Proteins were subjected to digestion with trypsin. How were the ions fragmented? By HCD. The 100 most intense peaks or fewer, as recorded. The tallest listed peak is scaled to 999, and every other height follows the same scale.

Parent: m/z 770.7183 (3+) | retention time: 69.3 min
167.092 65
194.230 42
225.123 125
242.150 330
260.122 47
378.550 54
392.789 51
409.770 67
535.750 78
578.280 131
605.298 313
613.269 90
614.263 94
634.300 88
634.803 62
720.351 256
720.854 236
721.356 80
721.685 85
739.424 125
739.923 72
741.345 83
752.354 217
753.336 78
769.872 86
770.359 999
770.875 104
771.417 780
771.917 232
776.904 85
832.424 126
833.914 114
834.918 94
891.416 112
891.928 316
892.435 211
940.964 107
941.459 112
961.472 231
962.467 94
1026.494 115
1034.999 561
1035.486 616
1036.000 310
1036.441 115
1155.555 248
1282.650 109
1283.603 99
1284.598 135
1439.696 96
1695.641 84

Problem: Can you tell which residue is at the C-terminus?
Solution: Arginine, symbol R.

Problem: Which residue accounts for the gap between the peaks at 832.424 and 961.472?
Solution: A gap of 129.048 fits glutamate (E), residue mass 129.043.

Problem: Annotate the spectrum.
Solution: y6 = 605.298 | y8 +NI = 832.424 | y9 +E = 961.472 | y10 +H(+57.02) = 1155.555 | y10++ = 578.280 | y11 +Q = 1283.603 | y13 +GV = 1439.696 | y13++ = 720.351 | y15++ +NL = 833.914 | y17++ +VD = 940.964 | y19++ +ST = 1034.999 | b2 +LQ = 242.150 | y19-NH3++ = 1026.494 | b2-NH3 = 225.123 | b7-NH3 = 741.345 | y13++ 13C = 720.854 | y13++ 13C2 = 721.356 | y17++ 13C = 941.459 | y9 13C = 962.467 | y11 13C = 1284.598

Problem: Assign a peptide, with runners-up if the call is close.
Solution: LQSTVDNLGVQH(+57.02)ENISAANSR - 90%